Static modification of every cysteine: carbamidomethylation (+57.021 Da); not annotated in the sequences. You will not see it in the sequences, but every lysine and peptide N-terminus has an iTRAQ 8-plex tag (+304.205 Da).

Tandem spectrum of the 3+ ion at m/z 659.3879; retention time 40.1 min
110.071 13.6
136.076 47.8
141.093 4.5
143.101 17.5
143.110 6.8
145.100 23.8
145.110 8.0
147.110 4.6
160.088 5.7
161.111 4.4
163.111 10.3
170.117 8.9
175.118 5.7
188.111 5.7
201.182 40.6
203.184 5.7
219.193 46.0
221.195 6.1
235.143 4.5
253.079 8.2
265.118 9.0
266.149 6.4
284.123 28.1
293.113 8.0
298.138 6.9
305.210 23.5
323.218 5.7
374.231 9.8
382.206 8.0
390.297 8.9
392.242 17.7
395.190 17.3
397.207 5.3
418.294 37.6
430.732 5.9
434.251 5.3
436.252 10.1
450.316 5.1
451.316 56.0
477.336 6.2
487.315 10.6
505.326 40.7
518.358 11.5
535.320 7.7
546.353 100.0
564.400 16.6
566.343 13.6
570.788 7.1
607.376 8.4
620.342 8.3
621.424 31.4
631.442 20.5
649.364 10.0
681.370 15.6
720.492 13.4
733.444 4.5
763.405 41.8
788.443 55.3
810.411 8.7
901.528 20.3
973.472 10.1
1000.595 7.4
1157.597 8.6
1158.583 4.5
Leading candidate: MVNNPPAEVVGLK - 99%
Modifications: only the fixed ones
Elemental formula: C74[13C]14H150N22[15N]2O24S
Monoisotopic mass: 1975.1386 Da
Error: +1.7 ppm
Matched intensity: 22%
Cleavages seen: 9 of 12
Source protein: Putative transcription elongation regulator (C7M84_004077, A0A423TLG4)
Protein's organism: Penaeus vannamei
Neutral mass: 1975.142 Da
Residues the ladder does not order: P5-E8
Fragment annotation:
m/z 305.210: intact tag
m/z 436.252: b1
m/z 451.316: y1
m/z 535.320: b2
m/z 564.400: y2
m/z 607.376: y9(2+)
m/z 621.424: y3
m/z 649.364: b3
m/z 720.492: y4
m/z 763.405: b4
m/z 1157.597: b8

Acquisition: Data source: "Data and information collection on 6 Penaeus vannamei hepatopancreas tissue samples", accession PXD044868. The sample derives from Penaeus vannamei. The proteins were cleaved with trypsin. The instrument used was Q Exactive HF.